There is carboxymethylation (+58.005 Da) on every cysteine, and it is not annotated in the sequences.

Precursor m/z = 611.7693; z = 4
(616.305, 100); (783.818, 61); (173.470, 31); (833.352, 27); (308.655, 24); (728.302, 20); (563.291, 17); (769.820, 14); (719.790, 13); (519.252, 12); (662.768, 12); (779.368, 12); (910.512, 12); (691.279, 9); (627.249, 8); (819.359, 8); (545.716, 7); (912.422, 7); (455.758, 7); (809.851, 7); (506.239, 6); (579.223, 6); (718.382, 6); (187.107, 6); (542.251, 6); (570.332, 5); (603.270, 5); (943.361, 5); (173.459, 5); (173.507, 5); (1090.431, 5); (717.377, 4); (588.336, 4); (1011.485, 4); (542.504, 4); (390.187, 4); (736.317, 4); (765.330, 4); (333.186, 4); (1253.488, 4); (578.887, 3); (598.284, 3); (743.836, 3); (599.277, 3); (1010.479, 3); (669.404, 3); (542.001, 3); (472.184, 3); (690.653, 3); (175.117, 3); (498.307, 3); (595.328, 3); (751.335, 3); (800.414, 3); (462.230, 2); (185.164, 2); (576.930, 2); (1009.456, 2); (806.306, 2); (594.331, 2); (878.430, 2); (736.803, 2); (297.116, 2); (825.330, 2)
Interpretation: TREEECHFYAGGQVYPGEASR [0.99]
Monoisotopic mass: 2443.0499 Da
Precursor error: -0.7 ppm
Cleavages seen: 15 of 20
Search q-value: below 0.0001
Precursor neutral mass: 2443.048 Da
Ions assigned:
175.12: y1
308.66: y6^2
333.19: y3
390.19: y7^2
462.23: y4
472.18: b7^2
519.25: y5
545.72: b8^2
599.28: y6-NH3
616.31: y6
627.25: b9^2
662.77: b10^2
691.28: b11^2
719.79: b12^2
728.30: b19^3
779.37: y7
783.82: b13^2
806.31: b6
833.35: b14^2
878.43: y8
943.36: b7
1090.43: b8
1253.49: b9

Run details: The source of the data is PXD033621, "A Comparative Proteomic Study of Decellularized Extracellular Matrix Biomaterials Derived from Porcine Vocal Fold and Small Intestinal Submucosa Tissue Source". Sample organism: Sus scrofa. Conditions of this sample: material: vocal fold; treatment: native (not decellularized). Proteins were proteolysed with trypsin. Spectra from Orbitrap Fusion.